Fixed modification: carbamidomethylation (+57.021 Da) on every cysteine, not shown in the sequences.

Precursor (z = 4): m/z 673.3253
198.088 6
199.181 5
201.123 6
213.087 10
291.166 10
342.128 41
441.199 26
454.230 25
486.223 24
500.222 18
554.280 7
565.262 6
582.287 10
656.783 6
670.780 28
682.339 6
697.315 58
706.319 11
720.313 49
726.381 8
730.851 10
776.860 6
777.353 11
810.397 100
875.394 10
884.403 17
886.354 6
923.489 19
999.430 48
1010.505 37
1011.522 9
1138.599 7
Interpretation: SCHDK(+114.04)SGIPDEVLQSILDQYSGK
Certainty: firm
Formula: C113H180N32O42S | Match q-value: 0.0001 | Organism: Mus musculus | Order not shown by the fragments: S1-G7, P9-E11, S21-K23
Fragment ions:
810.397	y7
697.315	y6
720.313	b12²⁺
999.430	b8
342.128	int PDE
1010.505	y9
670.780	b11²⁺
441.199	int PDEV
454.230	y4
923.489	y8
500.222	b8²⁺
884.403	b15²⁺
291.166	y3
213.087	int PD
875.394	b15-H2O²⁺
582.287	y5
554.280	int PDEVL
886.354	b7
682.339	int PDEVLQ
565.262	y5-NH3
776.860	b13²⁺
201.123	int SI

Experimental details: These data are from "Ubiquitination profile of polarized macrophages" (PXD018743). Derived from Mus musculus. Proteolysis: trypsin. The measurements used Q Exactive as the mass spectrometer and HCD for fragmentation.